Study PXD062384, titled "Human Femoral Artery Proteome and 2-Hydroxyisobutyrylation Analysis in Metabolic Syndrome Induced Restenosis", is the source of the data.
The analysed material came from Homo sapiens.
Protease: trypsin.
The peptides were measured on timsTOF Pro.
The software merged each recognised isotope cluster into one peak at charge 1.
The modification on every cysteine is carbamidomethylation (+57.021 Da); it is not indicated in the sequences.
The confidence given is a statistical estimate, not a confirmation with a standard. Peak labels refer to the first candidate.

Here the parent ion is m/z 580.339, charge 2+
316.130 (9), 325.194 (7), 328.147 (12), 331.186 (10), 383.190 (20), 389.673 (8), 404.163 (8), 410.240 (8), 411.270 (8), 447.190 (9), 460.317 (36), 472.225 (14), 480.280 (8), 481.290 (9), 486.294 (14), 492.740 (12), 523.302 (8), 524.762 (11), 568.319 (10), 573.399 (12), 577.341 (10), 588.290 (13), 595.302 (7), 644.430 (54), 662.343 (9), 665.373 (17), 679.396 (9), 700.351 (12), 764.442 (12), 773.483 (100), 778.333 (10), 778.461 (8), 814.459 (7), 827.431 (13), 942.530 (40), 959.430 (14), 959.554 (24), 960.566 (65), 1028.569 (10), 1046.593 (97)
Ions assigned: 316.130 [internal WE], 460.317 [y4], 480.280 [y8++], 573.399 [y5], 644.430 [y6], 773.483 [y7], 942.530 [y8-NH3], 959.554 [y8], 1028.569 [y9-H2O], 1046.593 [y9]
Peptide: ISWEALSLIK, confident, 99%
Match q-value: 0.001 | From protein: Carboxypeptidase Q (CPQ, Q9Y646) | Taxon: Homo sapiens | Stretches of unproven order: S7-K10